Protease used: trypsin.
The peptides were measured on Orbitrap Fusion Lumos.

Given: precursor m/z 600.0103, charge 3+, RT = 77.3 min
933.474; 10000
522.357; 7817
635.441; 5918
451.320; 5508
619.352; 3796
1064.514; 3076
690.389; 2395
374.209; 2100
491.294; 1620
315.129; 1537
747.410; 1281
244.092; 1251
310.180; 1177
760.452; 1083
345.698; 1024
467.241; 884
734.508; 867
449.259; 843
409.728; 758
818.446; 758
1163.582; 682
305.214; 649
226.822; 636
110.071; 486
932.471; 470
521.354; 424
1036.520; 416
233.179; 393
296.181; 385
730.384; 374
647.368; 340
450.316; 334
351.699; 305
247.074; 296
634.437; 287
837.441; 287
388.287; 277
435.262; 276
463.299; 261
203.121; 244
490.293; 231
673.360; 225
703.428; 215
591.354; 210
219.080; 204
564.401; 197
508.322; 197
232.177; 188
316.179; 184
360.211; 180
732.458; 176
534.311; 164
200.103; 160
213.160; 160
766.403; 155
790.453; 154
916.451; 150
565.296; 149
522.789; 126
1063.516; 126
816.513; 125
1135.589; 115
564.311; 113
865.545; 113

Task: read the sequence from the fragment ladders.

Precursor m/z = 600.0103, charge = 3+, neutral mass = 1797.009 Da.

From a start of water plus a proton (19.018), the y ions read from the C-terminal end:
y1 451.320: +432.302 = K(+304.21)
y2 522.357: +71.037 = A
y3 635.441: +113.084 = L/I
y4 734.508: +99.067 = V
y5 865.545: +131.037 = M
From: last y ion; to: whole peptide (MH+); difference: 932.47 = an unread stretch

Stepping through the b ions from the N-terminus, beginning from a proton (1.007):
b1 491.294: +490.287 = W with the terminal +304.21
b2 619.352: +128.058 = Q
b3 690.389: +71.037 = A
b4 747.410: +57.021 = G
b5 818.446: +71.036 = A
b6 933.474: +115.028 = D
b7 1064.514: +131.040 = M
b8 1163.582: +99.068 = V
Last b ion to MH+ minus water: 616.42 = an unread stretch

The matched sequence, (+304.21)-WQAGADMVLAK(+304.21), has a theoretical mass of 1797.010 Da. These steps cannot tell L from I.

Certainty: very high
Identified fragments: internal-QA (200.103); internal-VL (213.160); internal-DM-CO (219.080); internal-GAD (244.092); internal-DM (247.074); cleaved tag (305.214); internal-AGAD (315.129); y1 (451.320); a1 (463.299); b1 (491.294); y2 (522.357); a2 (591.354); b2 (619.352); y3 (635.441); b3-NH3 (673.360); b3 (690.389); b4-NH3 (730.384); y4 (734.508); b4 (747.410); a5 (790.453); b5 (818.446); y5 (865.545); b6-NH3 (916.451); b6 (933.474); a7 (1036.520); b7 (1064.514); a8 (1135.589); b8 (1163.582)